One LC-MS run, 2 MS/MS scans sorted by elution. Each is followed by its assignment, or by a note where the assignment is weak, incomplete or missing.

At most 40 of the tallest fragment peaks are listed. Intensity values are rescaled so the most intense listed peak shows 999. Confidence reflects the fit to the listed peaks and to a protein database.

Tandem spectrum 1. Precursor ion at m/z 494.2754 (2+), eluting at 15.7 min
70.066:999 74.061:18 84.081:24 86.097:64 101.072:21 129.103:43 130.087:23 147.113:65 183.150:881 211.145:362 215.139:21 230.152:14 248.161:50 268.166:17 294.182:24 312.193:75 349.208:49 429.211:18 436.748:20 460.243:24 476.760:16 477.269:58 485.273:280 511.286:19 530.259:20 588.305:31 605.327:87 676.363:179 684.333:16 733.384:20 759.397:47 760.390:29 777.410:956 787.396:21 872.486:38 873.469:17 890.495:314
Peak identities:
70.066	immonium P
74.061	immonium T
84.081	immonium K-17
86.097	immonium L/I
101.072	immonium Q
129.103	y(1)-18
130.087	y(1)-17
147.113	y(1)
183.150	a(2)
211.145	b(2)
215.139	int LT
230.152	y(2)-18
248.161	y(2)
294.182	b(3)-18
312.193	b(3)
349.208	y(3)
429.211	int TAQQ
436.748	y(8)-18(2+)
460.243	y(4)-17
477.269	y(4)
485.273	parent-18(2+)
511.286	b(5)
588.305	y(5)-17
605.327	y(5)
676.363	y(6)
759.397	y(7)-18
760.390	y(7)-17
777.410	y(7)
872.486	y(8)-18
873.469	y(8)-17
890.495	y(8)
Rank 1: PLTAQQTTK - 99%

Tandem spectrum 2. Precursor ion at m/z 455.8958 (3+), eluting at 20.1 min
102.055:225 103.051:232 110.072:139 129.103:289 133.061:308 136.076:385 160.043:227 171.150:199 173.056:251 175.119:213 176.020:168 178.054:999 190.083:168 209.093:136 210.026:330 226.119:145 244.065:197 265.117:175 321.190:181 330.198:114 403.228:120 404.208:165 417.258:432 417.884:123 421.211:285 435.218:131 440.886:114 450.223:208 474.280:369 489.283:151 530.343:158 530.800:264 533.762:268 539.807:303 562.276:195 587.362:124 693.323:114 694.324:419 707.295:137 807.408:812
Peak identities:
102.055	immonium E
136.076	immonium Y
175.119	y(1)
226.119	b(2)-17
321.190	y(5)-18(2+)
330.198	y(5)(2+)
417.258	y(3)
417.884	y(9)(3+)
450.223	parent-17(3+)
530.343	y(4)
562.276	y(8)(2+)
707.295	b(5)
Rank 1: NKYE[Carbamidomethyl]DEINKR - 35%; NKYED[Carbamidomethyl]EINKR - 35%

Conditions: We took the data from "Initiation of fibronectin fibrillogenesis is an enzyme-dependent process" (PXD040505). Sample source (organism): Homo sapiens. The study asks whether fibronectin fibril formation starts with an enzyme-dependent step before force transmission, namely fibronectin oxidation by lysyl oxidase family members. Mass spectrometry was used to detect oxidation of lysine residues on fibronectin. The proteins were cleaved with trypsin. The peptide ions were fragmented by HCD.